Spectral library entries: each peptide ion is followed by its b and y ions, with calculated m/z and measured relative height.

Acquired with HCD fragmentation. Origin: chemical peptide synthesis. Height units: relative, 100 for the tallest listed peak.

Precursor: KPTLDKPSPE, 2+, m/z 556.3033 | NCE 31
226.155 34 b2
245.113 100 y2
332.145 4 y3
429.198 17 y4
440.287 5 b4
492.256 47 y9++
555.314 38 b5
557.293 14 y5
672.320 13 y6
683.409 9 b6
780.461 4 b7
785.404 19 y7
867.493 24 b8
886.452 41 y8
983.504 73 y9

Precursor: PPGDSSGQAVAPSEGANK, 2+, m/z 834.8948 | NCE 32
147.113 12 y1
261.156 38 y2
332.193 12 y3
367.161 31 b4
389.214 31 y4
518.257 12 y5
702.342 100 y7
726.305 12 b8
773.379 69 y8
786.368 50 y17++
797.342 25 b9
872.447 12 y9
896.411 69 b10
943.484 12 y10
967.448 94 b11
1302.628 12 y14

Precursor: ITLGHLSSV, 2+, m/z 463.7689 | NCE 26
118.086 12 y1
205.118 17 y2
215.139 53 b2
292.150 3 y3
356.703 4 y7++
361.713 2 b7++
405.234 4 y4
407.227 6 y8++
522.303 19 b5
542.293 9 y5
599.315 27 y6
635.388 7 b6
712.399 100 y7
722.420 11 b7
809.452 10 b8
813.446 86 y8

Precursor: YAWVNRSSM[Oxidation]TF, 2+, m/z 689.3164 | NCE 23
166.086 15 y1
235.108 50 b2
267.134 58 y2
414.169 12 y3
421.187 70 b3
501.201 5 y4
520.255 22 b4
556.253 20 b9++
572.266 100 y9++
588.233 12 y5
606.777 52 b10++
607.785 10 y10++
634.298 5 b5
744.334 12 y6
790.399 20 b6
858.377 98 y7
877.432 20 b7
957.446 88 y8
964.464 18 b8
1111.499 43 b9
1143.525 65 y9
1212.547 8 b10
1214.562 12 y10

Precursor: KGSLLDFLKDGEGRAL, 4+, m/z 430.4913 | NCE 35
132.102 31 y1
186.124 11 b2
203.139 2 y2
273.156 8 b3
359.240 6 y3
386.240 100 b4
416.262 38 y4
423.227 47 y8++
479.769 29 y9++
499.324 12 b5
545.304 5 y5
553.304 16 y10++
602.326 58 y6
610.817 31 y11++
614.351 20 b6
717.353 78 y7
845.448 33 y8
958.532 6 y9

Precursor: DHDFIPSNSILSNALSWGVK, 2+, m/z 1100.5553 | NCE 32
147.113 3 y1
246.181 1 y2
253.093 36 b2
303.203 5 y3
368.120 61 b3
489.282 6 y4
515.188 100 b4
576.314 10 y5
628.273 44 b5
689.398 5 y6
760.435 6 y7
786.923 2 y15++
874.478 4 y8
961.510 11 y9
1013.432 1 b9
1074.594 7 y10
1187.678 2 y11
1239.600 1 b11
1274.710 4 y12
1388.753 2 y13
1475.785 3 y14
1572.838 66 y15
1685.922 3 y16
1832.990 2 y17
1948.017 2 y18

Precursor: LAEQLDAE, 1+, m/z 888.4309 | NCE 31
148.060 7 y1
185.128 61 b2
219.098 16 y2
314.171 54 b3
334.124 6 y3
442.230 100 b4
447.209 13 y4
555.314 28 b5
575.267 9 y5
670.341 24 b6
741.378 12 b7

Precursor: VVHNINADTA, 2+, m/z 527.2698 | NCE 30
191.103 100 y2
199.144 10 b2
306.130 5 y3
336.203 36 b3
339.190 19 b6++
374.709 11 b7++
432.222 28 b8++
450.246 33 b4
482.746 40 b9++
563.330 48 b5
677.373 46 b6
748.410 44 b7
863.437 96 b8
964.485 5 b9